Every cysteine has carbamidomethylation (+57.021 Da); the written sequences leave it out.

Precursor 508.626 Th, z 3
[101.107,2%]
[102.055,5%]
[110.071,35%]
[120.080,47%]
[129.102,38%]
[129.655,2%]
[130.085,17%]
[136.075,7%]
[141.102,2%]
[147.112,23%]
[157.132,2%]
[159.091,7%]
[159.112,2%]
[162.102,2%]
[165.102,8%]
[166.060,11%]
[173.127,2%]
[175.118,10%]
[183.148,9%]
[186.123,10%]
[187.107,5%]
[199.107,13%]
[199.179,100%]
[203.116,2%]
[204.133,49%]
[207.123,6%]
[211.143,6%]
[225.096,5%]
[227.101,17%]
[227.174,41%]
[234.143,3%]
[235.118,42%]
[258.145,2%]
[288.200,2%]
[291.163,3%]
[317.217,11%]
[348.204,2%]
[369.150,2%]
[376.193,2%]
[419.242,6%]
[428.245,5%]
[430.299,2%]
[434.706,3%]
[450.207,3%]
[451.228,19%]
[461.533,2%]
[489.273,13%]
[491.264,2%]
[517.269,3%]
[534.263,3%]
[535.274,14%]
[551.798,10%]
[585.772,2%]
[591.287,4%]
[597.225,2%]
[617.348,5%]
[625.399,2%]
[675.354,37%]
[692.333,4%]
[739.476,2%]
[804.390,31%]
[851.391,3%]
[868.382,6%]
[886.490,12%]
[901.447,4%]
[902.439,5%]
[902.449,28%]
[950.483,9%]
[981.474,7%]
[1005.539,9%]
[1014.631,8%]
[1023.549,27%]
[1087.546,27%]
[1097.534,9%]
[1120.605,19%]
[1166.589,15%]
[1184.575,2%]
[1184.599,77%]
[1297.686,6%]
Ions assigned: 147.112 y1, 204.133 y2, 317.217 y3, 159.112 y3++, 430.299 y4, 950.483 y9, 1087.546 y10, 1184.599 y11, 1297.686 y12, 227.174 b2, 129.102 y1-H2O, 130.085 y1-NH3, 186.123 y2-H2O, 187.107 y2-NH3, 886.490 y9-CH4SO, 1023.549 y10-CH4SO, 535.274 y10-H2O++, 1120.605 y11-CH4SO, 1166.589 y11-H2O, 199.179 a2, 183.148 internal IP-CO, 207.123 internal PH-CO, 211.143 internal IP, 225.096 internal HS, 235.118 internal PH, 450.207 internal PHSQ, 101.107 imm K, 110.071 imm H
Candidate: LLIPHSQM[Oxidation]GTLIGK
Assignment confidence: 99%
Other contenders: none found
Mods: oxidation on M8; Monoisotopic mass: 1522.8541 Da; Matched intensity: 61%; Bond coverage: 8 of 13; Source protein: Hek2 protein (DASC09_054000, A0AAV5QV56); Residues: 133-146; Order not shown by the fragments: S6-T10

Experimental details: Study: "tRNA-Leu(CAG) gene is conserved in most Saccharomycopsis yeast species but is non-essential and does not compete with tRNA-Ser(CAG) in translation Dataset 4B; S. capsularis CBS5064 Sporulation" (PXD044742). The origin of the sample is Saccharomycopsis capsularis. Recorded for this sample: strain: CBS 5064; material: cells; treatment: sporulation conditions; medium: YM agar; time: 24 days at 25 °C. The digestion used trypsin. Tandem mass spectra were obtained on Q Exactive. These are deconvoluted peaks, so an ion of higher charge, the precursor included, can appear at its 1+ m/z.